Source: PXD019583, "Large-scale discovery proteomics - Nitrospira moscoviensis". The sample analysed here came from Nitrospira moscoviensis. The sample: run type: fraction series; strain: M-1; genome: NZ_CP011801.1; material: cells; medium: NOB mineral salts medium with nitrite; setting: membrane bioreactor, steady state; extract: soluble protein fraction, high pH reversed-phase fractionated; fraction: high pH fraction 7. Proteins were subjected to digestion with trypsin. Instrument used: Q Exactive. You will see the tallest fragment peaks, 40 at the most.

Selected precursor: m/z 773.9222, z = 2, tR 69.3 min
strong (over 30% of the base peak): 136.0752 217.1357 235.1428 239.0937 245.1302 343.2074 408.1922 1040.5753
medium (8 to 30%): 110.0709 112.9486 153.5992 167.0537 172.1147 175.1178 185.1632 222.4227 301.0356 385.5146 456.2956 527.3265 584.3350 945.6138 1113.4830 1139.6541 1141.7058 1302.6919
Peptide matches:
1. MLYVGNTQIALPAR (prob. 99%)
Elemental formula: C69H115N19O19S | Precursor error: -2.5 ppm | Share of listed intensity explained: 66% | Cleavages seen: 7 of 13 | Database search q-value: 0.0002 | Protein: Methyltransferase FkbM domain-containing protein (NITMOv2_3503, A0A0K2GG09) | Residues: 14-27 | Species: Nitrospira moscoviensis | Neutral mass: 1545.830 Da | Order not fixed by the main ion series: M1-L2, G5-I9, P12-A13
Fragment ions: b2+ (245.1302), imm. Y (136.0752), y10+ (1040.5753), a2+ (217.1357), y3+ (343.2074), b3+ (408.1922), y11+ (1139.6541), y12+ (1302.6919), y1+ (175.1178), y4+ (456.2956), y5+ (527.3265)